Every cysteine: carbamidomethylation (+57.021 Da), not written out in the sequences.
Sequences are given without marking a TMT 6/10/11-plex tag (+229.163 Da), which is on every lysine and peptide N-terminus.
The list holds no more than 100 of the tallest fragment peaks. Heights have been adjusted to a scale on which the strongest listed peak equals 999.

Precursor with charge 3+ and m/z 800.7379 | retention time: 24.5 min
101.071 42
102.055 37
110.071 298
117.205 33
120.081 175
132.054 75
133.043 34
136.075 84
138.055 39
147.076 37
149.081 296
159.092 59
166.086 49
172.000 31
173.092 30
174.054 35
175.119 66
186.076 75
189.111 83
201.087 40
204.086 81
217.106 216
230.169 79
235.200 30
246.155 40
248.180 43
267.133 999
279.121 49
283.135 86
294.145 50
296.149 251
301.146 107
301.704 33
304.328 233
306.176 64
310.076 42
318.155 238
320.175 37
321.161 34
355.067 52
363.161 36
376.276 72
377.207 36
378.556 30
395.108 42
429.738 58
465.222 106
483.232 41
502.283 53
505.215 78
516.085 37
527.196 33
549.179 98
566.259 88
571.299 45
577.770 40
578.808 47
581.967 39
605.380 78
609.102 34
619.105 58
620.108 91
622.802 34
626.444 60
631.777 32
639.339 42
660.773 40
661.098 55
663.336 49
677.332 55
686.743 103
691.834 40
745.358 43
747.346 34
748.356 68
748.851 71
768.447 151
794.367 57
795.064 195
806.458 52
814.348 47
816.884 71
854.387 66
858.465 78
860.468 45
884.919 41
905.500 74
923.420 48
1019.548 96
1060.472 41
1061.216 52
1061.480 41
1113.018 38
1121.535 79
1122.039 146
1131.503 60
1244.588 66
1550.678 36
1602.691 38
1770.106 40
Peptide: SCSVMHEALHNHYTQK
Confidence: 0.98
Modifications: only the fixed ones; Chemical formula: C97[13C]8H164N28[15N]2O30S2; Matched intensity: 23%; Measured neutral mass: 2399.192 Da; Termini: one end was not made by the enzyme
Fragment assignments: {"110.07": "Imm-H", "795.06": "p-NH3 3+", "768.45": "y4", "1019.55": "y6", "566.26": "b8 2+", "136.08": "Imm-Y", "230.17": "tag ion", "605.38": "y3", "905.50": "y5", "376.28": "y1", "816.88": "b12 2+", "748.36": "b11 2+", "1244.59": "b9", "1131.50": "b8", "794.37": "b5", "663.34": "b4", "578.81": "y7 2+", "101.07": "Imm-Q", "1061.48": "b7 M+1", "1060.47": "b7", "102.06": "Imm-E", "133.04": "Imm-C(cam)", "622.80": "b9 2+"}

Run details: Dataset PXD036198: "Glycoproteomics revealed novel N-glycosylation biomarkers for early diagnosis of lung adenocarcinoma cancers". The sample comes from Homo sapiens. The study asked whether plasma protein N-glycosylation sites can serve as biomarkers for early diagnosis of lung adenocarcinoma. Plasma from stage I lung adenocarcinoma patients and healthy controls was TMT-labelled, enriched for N-glycopeptides and analysed by LC-MS/MS. Only a few fraction runs of one multiplexed set are deposited here. Experimental condition: material: blood plasma; extract: HILIC-enriched N-glycopeptides, deglycosylated with PNGase F; mixed groups: stage I lung adenocarcinoma and healthy controls. Digestion enzyme: trypsin. These are HCD spectra acquired on Q Exactive HF.